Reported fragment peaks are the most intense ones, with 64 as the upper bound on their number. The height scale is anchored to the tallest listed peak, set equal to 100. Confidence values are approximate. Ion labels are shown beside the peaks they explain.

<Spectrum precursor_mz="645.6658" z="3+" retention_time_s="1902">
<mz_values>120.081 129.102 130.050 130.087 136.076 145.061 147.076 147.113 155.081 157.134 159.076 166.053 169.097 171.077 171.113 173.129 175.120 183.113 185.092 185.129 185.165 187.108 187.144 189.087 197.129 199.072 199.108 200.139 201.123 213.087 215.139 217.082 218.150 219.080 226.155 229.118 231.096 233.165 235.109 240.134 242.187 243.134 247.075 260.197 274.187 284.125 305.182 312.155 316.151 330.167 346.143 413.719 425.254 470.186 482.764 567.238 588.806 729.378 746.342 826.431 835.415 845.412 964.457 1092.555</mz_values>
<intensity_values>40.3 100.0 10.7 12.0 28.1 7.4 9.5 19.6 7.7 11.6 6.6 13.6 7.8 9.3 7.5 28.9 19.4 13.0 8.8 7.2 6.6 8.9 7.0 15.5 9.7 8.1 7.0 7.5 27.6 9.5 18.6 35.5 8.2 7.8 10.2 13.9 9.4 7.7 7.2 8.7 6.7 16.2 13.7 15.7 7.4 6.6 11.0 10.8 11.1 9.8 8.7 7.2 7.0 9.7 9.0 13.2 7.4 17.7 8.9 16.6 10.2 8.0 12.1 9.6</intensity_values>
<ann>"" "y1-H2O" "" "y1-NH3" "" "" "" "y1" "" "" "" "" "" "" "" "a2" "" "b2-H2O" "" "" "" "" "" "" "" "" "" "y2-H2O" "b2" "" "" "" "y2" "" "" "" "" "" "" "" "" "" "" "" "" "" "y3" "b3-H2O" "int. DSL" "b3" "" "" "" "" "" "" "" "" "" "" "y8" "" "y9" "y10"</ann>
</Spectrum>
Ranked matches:
  ISELEASLKESQDSLSAK (0.90)
PTMs: none
Monoisotopic mass: 1933.9844 Da
Precursor mass error: -4.6 ppm
Explained intensity: 34%
Bond coverage: 8 of 17
Residues whose order the peaks leave open: I1-S2, L4-L8, S11-L15

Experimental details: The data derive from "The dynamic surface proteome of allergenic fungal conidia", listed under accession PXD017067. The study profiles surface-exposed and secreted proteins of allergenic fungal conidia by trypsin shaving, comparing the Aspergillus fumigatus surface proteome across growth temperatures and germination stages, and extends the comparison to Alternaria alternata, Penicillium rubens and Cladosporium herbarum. Digest: trypsin. What were the spectra measured on? Q Exactive.